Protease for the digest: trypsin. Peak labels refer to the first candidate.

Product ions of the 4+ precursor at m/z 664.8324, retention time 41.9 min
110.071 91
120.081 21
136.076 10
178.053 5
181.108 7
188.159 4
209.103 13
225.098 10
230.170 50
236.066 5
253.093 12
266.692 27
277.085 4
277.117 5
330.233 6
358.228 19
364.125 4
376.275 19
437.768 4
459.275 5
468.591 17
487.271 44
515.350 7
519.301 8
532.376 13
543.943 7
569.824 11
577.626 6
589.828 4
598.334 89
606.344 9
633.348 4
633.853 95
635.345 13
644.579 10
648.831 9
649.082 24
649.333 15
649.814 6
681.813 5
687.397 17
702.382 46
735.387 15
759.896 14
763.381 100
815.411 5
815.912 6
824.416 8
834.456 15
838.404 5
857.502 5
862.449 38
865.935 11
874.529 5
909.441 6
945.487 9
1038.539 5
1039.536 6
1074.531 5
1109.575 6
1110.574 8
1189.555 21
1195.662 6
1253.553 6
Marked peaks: y1 +K(tmt) 376.275, y2 +R 532.376, y2^2 266.692, y6 874.529, y6^2 437.768, y7^2 +Y 519.301, y8^2 +T 569.824, y9 +G 1195.662, y9^2 598.334, y10^2 +A 633.853, y11^2 +H 702.382, y11^3 468.591, y12^2 +D 759.896, y13^2 +E 824.416, b1 +(tmt)-Q 358.228, b2 +E 487.271, b4 +FE 763.381, b5 +V 862.449, b8 +M(ox)ED 1253.553, y2-NH3 515.350, y4-NH3 687.397, y6-NH3 857.502, y13-H2O^2 815.411, b6-CH4SO 945.487, b7-CH4SO 1074.531, b8-CH4SO 1189.555, a1 330.233, a2 459.275, a3 606.344, a4 735.387, a5 834.456, parent-CH4SO^4 648.831, int. HA-CO 181.108, int. HA 209.103, int. DH-CO 225.098, int. DH 253.093, int. M(ox)E 277.085, int. EF 277.117, imm H 110.071, imm F 120.081, imm Y 136.076, whole tag 230.170, parent-CH4SO^4 M+1 649.082, parent-CH4SO^4 M+2 649.333, y13-H2O^2 M+1 815.912
Likeliest peptide: (tmt)-QEFEVM(ox)EDHAGTYGLGDRK(tmt) (prob. 99%)
PTMs: a TMT 6/10/11-plex tag on the N-terminus, oxidation on M6 and a TMT 6/10/11-plex tag on K19
Share of listed intensity explained: 89%
Bonds covered: 14 of 18
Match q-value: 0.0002
Protein match: Microtubule-associated protein tau (MAPT, P10636)
Position in protein: 6-24
Protein's organism: Homo sapiens